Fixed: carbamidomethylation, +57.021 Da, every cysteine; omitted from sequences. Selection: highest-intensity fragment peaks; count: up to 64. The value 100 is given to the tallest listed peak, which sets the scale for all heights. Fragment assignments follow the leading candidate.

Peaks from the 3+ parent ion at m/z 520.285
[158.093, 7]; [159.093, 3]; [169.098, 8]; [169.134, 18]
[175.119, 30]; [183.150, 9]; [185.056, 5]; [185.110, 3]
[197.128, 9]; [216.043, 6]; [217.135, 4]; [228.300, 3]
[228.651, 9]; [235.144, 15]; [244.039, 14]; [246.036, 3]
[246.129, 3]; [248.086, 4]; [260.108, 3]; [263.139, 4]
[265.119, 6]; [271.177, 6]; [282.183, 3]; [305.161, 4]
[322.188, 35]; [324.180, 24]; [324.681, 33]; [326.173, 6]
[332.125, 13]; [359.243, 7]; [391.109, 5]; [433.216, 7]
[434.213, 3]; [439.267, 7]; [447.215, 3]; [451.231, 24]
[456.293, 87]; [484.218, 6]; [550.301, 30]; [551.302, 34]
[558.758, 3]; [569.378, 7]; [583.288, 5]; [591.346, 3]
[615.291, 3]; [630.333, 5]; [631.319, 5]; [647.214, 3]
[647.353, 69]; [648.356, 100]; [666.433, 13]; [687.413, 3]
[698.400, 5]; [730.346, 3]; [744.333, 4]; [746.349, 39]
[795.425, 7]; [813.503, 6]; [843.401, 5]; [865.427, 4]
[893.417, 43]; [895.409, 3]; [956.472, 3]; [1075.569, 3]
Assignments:
* 175.119 = y1
* 359.243 = y3
* 456.293 = y4
* 228.651 = y4++
* 569.378 = y5
* 666.433 = y6
* 813.503 = y7
* 591.346 = y10++
* 698.400 = y12++
* 263.139 = b2
* 631.319 = b5
* 746.349 = b6
* 893.417 = b7
* 447.215 = b7++
* 158.093 = y1-NH3
* 271.177 = y2-NH3
* 439.267 = y4-NH3
* 235.144 = a2
* 865.427 = a7
* 282.183 = internal-LPA
* 484.218 = internal-DRPD
Assignment: YVDRPDFPLPAIR [high]
Modified residues: none; Molecular formula: C73H111N19O19; Calculated monoisotopic mass: 1557.8304 Da; Share of listed intensity explained: 37%; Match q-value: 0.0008; Protein match: Cytochrome c oxidase subunit 4 (780848, Q1HQ98); Termini: one end was not made by the enzyme; Residues whose order the peaks leave open: R4-P5, A11-I12

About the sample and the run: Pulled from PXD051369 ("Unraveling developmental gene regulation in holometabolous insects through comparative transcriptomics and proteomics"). The origin of the sample is Bombyx mori. Experimental condition: material: whole animal; time: egg, freshly laid (white); stage: egg. Cleavage enzyme: trypsin. Spectra were acquired by HCD fragmentation; the instrument was Orbitrap Exploris 480.